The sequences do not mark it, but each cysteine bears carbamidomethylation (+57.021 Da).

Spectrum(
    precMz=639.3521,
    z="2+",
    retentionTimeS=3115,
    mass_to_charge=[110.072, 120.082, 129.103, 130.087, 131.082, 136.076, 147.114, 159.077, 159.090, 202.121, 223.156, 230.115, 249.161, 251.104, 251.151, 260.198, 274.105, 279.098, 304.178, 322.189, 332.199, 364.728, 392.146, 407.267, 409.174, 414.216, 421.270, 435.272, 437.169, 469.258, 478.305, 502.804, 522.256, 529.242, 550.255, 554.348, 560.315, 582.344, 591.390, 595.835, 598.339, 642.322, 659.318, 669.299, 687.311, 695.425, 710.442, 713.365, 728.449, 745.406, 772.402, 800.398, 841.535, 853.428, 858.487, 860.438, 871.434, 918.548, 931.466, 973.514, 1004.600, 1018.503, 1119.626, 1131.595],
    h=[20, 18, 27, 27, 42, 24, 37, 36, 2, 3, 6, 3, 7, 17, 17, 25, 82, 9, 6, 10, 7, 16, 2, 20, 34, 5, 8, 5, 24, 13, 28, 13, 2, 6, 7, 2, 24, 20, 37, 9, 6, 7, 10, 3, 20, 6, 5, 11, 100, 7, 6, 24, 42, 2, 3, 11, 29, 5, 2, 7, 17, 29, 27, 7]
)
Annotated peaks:
  147.114 y1+
  260.198 y2+
  407.267 y3+
  478.305 y4+
  591.390 y5+
  728.449 y6+
  364.728 y6++
  841.535 y7+
  421.270 y7++
  1004.600 y8+
  502.804 y8++
  1119.626 y9+
  560.315 y9++
  595.835 y10++
  159.077 b2+
  274.105 b3+
  437.169 b4+
  550.255 b5+
  687.311 b6+
  800.398 b7+
  871.434 b8+
  1018.503 b9+
  1131.595 b10+
  129.103 y1-H2O+
  130.087 y1-NH3+
  669.299 b6-H2O+
  853.428 b8-H2O+
  131.082 a2+
  409.174 a4+
  522.256 a5+
  659.318 a6+
  772.402 a7+
  223.156 internal IH-CO
  251.104 internal DY-CO
  251.151 internal IH
  279.098 internal DY
  322.189 internal HLA
  332.199 internal LAF
  414.216 internal YIH
  435.272 internal IHLA
  469.258 internal HLAF
  529.242 internal DYIH
  110.072 imm H
  120.082 imm F
  136.076 imm Y
Interpretation: SADYIHLAFLK [99%]
Modified residues: none | Monoisotopic mass: 1276.6816 Da | Share of listed intensity explained: 89% | Source protein: Glycogenin-2 (GYG2, O15488) | Taxon: Homo sapiens | Residues whose order the peaks leave open: none

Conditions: The biological material was derived from Homo sapiens. Fragmentation was carried out by HCD.